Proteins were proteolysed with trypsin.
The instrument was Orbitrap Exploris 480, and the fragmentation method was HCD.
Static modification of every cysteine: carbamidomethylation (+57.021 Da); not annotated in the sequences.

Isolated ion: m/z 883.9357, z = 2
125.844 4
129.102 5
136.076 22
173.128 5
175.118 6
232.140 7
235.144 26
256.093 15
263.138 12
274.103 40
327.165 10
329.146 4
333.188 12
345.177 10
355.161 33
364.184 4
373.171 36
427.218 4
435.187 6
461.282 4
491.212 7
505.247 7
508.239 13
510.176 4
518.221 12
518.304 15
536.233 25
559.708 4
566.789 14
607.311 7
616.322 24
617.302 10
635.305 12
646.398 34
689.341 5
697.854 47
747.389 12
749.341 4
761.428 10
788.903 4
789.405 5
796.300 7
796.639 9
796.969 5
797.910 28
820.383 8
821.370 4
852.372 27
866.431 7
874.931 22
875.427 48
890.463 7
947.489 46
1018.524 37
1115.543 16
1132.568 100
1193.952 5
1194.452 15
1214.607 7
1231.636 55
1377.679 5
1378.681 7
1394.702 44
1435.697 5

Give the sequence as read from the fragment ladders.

From precursor m/z 883.9357 and charge 2+, the neutral mass comes to 1765.857 Da.

The y ions, taken from the C-terminus, build up from water plus a proton (19.018):
y1 175.118: +156.100 = R
y2 232.140: +57.022 = G
y3 333.188: +101.048 = T
y4 461.282: +128.094 = K
y5 518.304: +57.022 = G
y6 646.398: +128.094 = K
y7 761.428: +115.030 = D
y8 890.463: +129.035 = E
y9 947.489: +57.026 = G
y10 1018.524: +71.035 = A
y11 1132.568: +114.044 = N
y12 1231.636: +99.068 = V
y13 1394.702: +163.066 = Y
Remainder from the last y ion to MH+: 372.16 = a mass that would fit W + W

Reading the b ions from the N-terminus, with a proton (1.007) as the start:
b? 274.103: +273.096 = a gap, perhaps C(+57.02) + L/I, or S + W
b? 373.171: +99.068 = V
b? 536.233: +163.062 = Y
b? 635.305: +99.072 = V
b? 749.341: +114.036 = N
b? 820.383: +71.042 = A

From these steps alone: <gap 273.096>VYVNAGEDKGKTGR.

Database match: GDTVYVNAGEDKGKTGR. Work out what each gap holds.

273.096 Da is GDT, whose residues add up to 273.096.
Its calculated mass is 1765.859 Da, and the precursor gives 1765.857.

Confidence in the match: 0.99
Assignments: Y immonium at 136.076, y1 at 175.118, y2 at 232.140, internal-VY-CO at 235.144, b3-H2O at 256.093, internal-VY at 263.138, b3 at 274.103, y3 at 333.188, a4 at 345.177, b4-H2O at 355.161, internal-TVY at 364.184, b4 at 373.171, y4 at 461.282, a5 at 508.239, b5-H2O at 518.221, y5 at 518.304, b5 at 536.233, y11 2+ at 566.789, y12-H2O 2+ at 607.311, y12 2+ at 616.322, b6 at 635.305, y6 at 646.398, y13-NH3 2+ at 689.341, y13 2+ at 697.854, y14 2+ at 747.389, b7 at 749.341, y7 at 761.428, y15-H2O 2+ at 788.903, y15-NH3 2+ at 789.405, y15 2+ at 797.910, b8 at 820.383, precursor-H2O 2+ at 874.931, precursor-NH3 2+ at 875.427, y8 at 890.463, y9 at 947.489, y10 at 1018.524, y11-NH3 at 1115.543, y11 at 1132.568, y12-NH3 at 1214.607, y12 at 1231.636, y13-NH3 at 1377.679, y13-NH3 isotope at 1378.681, y13 at 1394.702